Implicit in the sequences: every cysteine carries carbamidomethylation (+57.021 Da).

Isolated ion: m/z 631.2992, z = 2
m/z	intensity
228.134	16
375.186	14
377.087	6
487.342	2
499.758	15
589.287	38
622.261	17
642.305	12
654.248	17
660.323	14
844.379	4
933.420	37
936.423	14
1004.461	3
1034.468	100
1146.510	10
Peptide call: VQTSGEADVAER - high, 90%
Bonds covered: 4 of 11
Peak labels: b2 (228.134); y5 (589.287); y6-H2O (642.305); y6 (660.323); y9 (933.420); y10 (1034.468)

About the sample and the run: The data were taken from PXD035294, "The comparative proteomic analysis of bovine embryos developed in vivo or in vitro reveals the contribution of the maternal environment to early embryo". The sample originates from Bos taurus. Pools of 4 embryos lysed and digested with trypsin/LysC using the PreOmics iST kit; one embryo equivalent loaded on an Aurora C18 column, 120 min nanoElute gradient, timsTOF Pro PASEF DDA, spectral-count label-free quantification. The sample: material: pool of 4 embryos; time: 4-6 cell stage. Peptides were produced with trypsin as the protease. MS used: timsTOF.